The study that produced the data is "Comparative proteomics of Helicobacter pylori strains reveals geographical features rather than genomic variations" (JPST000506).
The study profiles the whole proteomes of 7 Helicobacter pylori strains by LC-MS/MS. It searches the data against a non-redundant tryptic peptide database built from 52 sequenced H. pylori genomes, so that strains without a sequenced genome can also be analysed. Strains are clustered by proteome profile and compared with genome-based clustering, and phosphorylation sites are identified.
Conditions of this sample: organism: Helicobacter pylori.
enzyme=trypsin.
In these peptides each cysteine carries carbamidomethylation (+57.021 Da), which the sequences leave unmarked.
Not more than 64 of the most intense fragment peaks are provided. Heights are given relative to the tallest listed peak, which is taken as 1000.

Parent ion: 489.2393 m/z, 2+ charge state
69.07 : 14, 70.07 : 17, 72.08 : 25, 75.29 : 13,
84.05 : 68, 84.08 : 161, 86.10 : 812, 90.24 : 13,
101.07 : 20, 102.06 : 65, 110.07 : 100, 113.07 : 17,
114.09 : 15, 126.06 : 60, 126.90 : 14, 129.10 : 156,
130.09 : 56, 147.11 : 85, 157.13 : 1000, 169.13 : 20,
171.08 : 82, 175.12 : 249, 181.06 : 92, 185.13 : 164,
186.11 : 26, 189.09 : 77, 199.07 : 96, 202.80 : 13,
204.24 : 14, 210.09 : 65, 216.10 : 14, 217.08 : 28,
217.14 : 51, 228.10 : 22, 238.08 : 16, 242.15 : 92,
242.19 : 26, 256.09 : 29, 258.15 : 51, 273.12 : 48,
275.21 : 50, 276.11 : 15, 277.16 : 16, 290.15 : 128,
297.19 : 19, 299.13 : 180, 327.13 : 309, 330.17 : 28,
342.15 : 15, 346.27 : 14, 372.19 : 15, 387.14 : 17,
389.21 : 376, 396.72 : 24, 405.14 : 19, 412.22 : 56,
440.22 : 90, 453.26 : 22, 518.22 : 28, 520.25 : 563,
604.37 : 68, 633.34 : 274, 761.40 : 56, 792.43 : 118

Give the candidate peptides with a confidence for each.
ESGALMVDR, probability 0.99

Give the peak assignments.
157.13,AL-CO internal
86.10,imm L/I
520.25,y4
389.21,y3
327.13,b4-H2O
633.34,y5
175.12,y1
185.13,AL internal
290.15,y2
199.07,b2-H2O
242.15,GAL internal
440.22,b5-H2O
189.09,a2
84.05,imm E-H2O
102.06,a1
761.40,y7
273.12,y2-NH3
256.09,b3-H2O
217.08,b2
72.08,imm V
372.19,y3-NH3
216.10,SGA internal

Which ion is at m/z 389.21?
The ion observed at m/z 389.21 is y3. It represents the last 3 residues (VDR), charge 1+.

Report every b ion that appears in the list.
b2.